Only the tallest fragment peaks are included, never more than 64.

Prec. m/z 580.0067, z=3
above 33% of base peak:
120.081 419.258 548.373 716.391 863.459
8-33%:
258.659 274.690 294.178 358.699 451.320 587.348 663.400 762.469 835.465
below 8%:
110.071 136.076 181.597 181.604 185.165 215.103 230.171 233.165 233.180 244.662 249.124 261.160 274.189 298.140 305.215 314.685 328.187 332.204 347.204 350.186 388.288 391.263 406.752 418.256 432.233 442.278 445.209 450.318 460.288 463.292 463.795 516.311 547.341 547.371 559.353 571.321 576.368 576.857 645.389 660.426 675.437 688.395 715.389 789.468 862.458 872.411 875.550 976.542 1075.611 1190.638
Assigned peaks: 451.32 is y1 +K(tmtpro), 548.37 is y2 +P, 274.69 is y2^2+, 663.40 is y3 +D, 332.20 is y3^2+, 762.47 is y4 +V, 875.55 is y5 +I, 419.26 is b1 +(tmtpro)-N, 516.31 is b2 +P, 587.35 is b3 +A, 716.39 is b4 +E, 863.46 is b5 +F, 976.54 is b6 +I, 1075.61 is b7 +V, 1190.64 is b8 +D, 645.39 is y3-H2O, 391.26 is a1, 559.35 is a3, 688.40 is a4, 835.47 is a5, 215.10 is internal VD, 233.17 is internal FI-CO, 261.16 is internal FI, 298.14 is internal PAE, 328.19 is internal IVD, 445.21 is internal PAEF, 120.08 is F immonium, 305.22 is intact tag
Possible sequences:
- (tmtpro)-NPAEFIVDPK(tmtpro) (confident)
Calculated monoisotopic mass: 1736.9958 Da
Precursor mass error: +1.4 ppm
Share of listed intensity explained: 82%
Taxon: Mus musculus
Observed mass: 1736.998 Da
Termini: one end was not made by the enzyme
Residues the ladder does not order: none

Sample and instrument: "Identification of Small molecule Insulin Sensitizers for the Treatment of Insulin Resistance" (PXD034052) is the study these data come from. This one is from Mus musculus. The digest was prepared with trypsin. These are HCD spectra acquired on Orbitrap Eclipse.